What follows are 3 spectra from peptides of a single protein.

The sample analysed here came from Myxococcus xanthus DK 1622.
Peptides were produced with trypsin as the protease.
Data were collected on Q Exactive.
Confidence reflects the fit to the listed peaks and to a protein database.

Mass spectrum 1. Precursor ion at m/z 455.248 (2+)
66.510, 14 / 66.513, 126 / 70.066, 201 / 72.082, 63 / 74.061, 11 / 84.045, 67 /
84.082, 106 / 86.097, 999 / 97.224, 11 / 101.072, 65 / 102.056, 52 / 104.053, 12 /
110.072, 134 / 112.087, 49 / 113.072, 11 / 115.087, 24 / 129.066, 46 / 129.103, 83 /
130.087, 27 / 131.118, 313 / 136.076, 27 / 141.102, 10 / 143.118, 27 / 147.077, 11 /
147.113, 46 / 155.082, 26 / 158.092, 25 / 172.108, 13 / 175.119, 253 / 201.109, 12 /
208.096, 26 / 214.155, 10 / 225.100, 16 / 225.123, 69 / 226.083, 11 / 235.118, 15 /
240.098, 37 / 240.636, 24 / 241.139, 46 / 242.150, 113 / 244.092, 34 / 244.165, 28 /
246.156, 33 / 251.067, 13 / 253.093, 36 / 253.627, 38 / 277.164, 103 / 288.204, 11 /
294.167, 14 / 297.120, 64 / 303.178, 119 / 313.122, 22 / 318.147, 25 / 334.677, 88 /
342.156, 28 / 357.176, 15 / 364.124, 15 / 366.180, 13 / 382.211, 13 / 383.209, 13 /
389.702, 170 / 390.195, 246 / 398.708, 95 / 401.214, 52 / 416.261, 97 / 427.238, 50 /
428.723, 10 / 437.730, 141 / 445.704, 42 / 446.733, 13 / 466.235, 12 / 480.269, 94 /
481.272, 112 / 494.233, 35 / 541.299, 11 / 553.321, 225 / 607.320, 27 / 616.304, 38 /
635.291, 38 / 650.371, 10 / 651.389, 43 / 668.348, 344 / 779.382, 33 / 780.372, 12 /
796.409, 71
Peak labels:
- imm(Q-NH3), 84.045
- imm(L/I), 86.097
- imm(Q), 101.072
- imm(H), 110.072
- imm(R-NH3), 112.087
- y1-NH3+, 158.092
- y1+, 175.119
- a2+, 214.155
- DH-CO internal, 225.100
- b2-NH3+, 225.123
- b2+, 242.150
- QD internal, 244.092
- DH internal, 253.093
- y4++, 277.164
- y2+, 303.178
- y5++, 334.677
- b3+, 357.176
- DHL internal, 366.180
- y6-H2O++, 389.702
- y6-NH3++, 390.195
- y6++, 398.708
- y3+, 416.261
- p-NH3++, 446.733
- b4+, 494.233
- y4+, 553.321
- b5+, 607.320
- y5+, 668.348
- y6-NH3+, 779.382
- y6+, 796.409
Suggested sequence: LQDHLQR
How sure: near certain

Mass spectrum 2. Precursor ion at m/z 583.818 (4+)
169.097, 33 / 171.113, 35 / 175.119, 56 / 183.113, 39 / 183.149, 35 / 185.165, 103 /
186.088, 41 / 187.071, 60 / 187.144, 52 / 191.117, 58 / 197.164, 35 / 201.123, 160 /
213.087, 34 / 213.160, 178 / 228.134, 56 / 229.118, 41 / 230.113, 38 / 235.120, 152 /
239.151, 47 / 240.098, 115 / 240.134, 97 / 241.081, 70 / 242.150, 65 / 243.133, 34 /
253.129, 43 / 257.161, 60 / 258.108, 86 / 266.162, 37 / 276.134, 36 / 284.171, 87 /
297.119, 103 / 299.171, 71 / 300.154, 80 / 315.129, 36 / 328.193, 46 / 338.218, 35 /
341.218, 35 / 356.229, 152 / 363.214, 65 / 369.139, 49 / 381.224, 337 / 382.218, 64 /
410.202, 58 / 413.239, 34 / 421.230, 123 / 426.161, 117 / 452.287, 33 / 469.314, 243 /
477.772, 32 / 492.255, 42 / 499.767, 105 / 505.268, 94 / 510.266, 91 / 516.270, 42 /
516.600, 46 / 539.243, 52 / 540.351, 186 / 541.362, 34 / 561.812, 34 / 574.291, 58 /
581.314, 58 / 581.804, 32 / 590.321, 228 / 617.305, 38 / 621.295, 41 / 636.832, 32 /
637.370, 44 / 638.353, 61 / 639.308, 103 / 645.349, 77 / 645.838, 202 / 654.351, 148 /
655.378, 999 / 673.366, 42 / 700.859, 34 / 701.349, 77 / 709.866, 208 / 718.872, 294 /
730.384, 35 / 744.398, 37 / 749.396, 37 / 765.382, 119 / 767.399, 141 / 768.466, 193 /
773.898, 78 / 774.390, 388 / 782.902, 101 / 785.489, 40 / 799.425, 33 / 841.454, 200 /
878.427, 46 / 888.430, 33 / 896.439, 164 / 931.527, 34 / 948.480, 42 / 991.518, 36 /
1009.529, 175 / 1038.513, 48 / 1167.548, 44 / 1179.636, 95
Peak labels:
- GL internal, 171.113
- VL-CO internal, 185.165
- QG internal, 186.088
- AD internal, 187.071
- y3++, 191.117
- DL-CO internal, 201.123
- VL internal, 213.160
- QV internal, 228.134
- DL internal, 229.118
- QE-CO internal, 230.113
- PH internal, 235.120
- b2-H2O+, 239.151
- QE-H2O internal, 240.098
- b2-NH3+, 240.134
- LQ internal, 242.150
- LE internal, 243.133
- b2+, 257.161
- QE internal, 258.108
- y2-H2O+, 266.162
- y2+, 284.171
- EQG-H2O internal, 297.119
- QGL internal, 299.171
- LAD internal, 300.154
- EQG internal, 315.129
- b6++, 328.193
- b3-H2O+, 338.218
- QVL internal, 341.218
- b3+, 356.229
- y3-H2O+, 363.214
- y3+, 381.224
- LADL internal, 413.239
- b4-NH3+, 452.287
- b4+, 469.314
- y4-H2O+, 492.255
- y8++, 505.268
- y4+, 510.266
- b5+, 540.351
- y9++, 561.812
- y10-H2O++, 581.314
- y10-NH3++, 581.804
- y10++, 590.321
- y5-H2O+, 621.295
- b6-H2O+, 637.370
- b6-NH3+, 638.353
- y5+, 639.308
- y11-H2O++, 645.349
- y11-NH3++, 645.838
- y11++, 654.351
- b6+, 655.378
- y12-H2O++, 709.866
- y12++, 718.872
- y6-H2O+, 749.396
- y6+, 767.399
- b7+, 768.466
- y13-H2O++, 773.898
- y13-NH3++, 774.390
- y13++, 782.902
- y7+, 896.439
- y8-H2O+, 991.518
- y8+, 1009.529
- y10+, 1179.636
Suggested sequence: KQVLADLQEQGLLEKEEPHK
How sure: near certain

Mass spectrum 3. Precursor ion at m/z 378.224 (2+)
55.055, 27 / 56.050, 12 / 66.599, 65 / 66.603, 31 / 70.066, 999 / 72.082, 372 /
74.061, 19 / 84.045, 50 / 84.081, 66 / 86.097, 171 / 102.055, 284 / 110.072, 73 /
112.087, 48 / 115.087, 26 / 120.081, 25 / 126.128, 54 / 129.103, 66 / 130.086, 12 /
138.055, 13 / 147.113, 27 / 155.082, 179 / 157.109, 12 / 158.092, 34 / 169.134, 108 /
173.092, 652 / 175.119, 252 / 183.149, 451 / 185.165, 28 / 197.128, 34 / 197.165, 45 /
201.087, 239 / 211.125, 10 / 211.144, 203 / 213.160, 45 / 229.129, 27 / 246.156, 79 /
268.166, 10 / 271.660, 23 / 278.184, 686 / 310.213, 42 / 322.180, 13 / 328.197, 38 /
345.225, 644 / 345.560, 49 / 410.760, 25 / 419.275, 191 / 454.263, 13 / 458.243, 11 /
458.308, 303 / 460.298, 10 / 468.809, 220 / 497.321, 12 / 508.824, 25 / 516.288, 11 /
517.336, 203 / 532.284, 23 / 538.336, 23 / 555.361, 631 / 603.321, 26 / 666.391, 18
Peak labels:
- imm(P), 70.066
- imm(V), 72.082
- imm(E-H2O), 84.045
- imm(L/I), 86.097
- imm(E), 102.055
- imm(R-NH3), 112.087
- y1-H2O+, 157.109
- y1-NH3+, 158.092
- a2+, 173.092
- y1+, 175.119
- PI-CO internal, 183.149
- IV-CO internal, 185.165
- b2+, 201.087
- PI internal, 211.144
- IV internal, 213.160
- y2-NH3+, 229.129
- y2+, 246.156
- y5++, 278.184
- PIV internal, 310.213
- y3-NH3+, 328.197
- y3+, 345.225
- y4+, 458.308
- y5-NH3+, 538.336
- y5+, 555.361
- y6-H2O+, 666.391
Suggested sequence: AEPIVAR
How sure: near certain

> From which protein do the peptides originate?
Valine--tRNA ligase (valS, Q1D3Z2).

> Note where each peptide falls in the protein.
KQVLADLQEQGLLEKEEPHK (325-344), AEPIVAR (453-459), LQDHLQR (924-930).

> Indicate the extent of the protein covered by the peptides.
In residues: 34 of 1306, or 3%.